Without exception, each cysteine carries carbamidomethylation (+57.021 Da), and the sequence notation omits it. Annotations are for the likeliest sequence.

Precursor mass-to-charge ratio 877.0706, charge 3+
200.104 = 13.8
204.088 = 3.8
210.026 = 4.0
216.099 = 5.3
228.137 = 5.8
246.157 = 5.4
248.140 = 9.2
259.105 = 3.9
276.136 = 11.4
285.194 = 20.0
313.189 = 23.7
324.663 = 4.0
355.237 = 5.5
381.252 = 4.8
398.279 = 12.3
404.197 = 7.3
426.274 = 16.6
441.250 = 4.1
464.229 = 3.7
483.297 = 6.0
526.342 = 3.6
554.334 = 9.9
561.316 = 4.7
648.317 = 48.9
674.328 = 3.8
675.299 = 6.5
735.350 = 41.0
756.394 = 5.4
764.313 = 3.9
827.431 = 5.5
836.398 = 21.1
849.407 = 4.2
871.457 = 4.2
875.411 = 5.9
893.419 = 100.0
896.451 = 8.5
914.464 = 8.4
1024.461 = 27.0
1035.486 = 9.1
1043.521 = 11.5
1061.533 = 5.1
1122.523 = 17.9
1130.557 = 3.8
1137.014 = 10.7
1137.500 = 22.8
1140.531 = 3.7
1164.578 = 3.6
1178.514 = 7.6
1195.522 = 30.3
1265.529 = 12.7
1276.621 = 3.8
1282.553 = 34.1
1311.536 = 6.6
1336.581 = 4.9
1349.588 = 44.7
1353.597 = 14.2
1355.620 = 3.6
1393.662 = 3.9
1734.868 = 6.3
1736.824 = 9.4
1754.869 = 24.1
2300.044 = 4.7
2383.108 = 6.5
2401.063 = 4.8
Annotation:
246.157 y2
464.229 y4
276.136 y5++
648.317 y6
324.663 y6++
735.350 y7
836.398 y8
893.419 y9
1024.461 y10
1195.522 y12
1282.553 y13
1353.597 y14
200.104 b3
313.189 b4
426.274 b5
483.297 b6
554.334 b7
756.394 b9
827.431 b10
914.464 b11
1061.533 b12
1276.621 b14
875.411 y9-H2O
1265.529 y13-NH3
1336.581 y14-NH3
896.451 b11-H2O
1043.521 b12-H2O
1130.557 b13-H2O
285.194 a4
398.279 a5
216.099 int SQ
259.105 int SGN
355.237 int AGLL
Putative peptide: AAGLLGAN(deam)SASFSQASGNMGTSPSSMAR, probability 95%
Mods: deamidation on N8; Elemental formula: C106H173N33O41S2; Calculated monoisotopic mass: 2628.1908 Da; Precursor error: -0.3 ppm; Share of listed intensity explained: 67%; Cleavages seen: 20 of 27; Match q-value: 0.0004; Species: Homo sapiens; Measured neutral mass: 2628.190 Da; Order not fixed by the main ion series: A1-G3, N8-S9, S13-Q14, G17-N18, S25-M26, A27-R28

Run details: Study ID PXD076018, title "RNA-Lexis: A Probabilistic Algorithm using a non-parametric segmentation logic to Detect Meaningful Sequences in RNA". Sampled organism(s): Homo sapiens. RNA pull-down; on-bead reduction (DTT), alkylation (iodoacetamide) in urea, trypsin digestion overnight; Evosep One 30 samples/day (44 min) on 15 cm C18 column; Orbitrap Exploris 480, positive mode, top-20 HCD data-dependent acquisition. Protease used: trypsin. Recorded on Orbitrap Exploris 480. Fragments with a clear isotope pattern were recalculated as singly charged ions.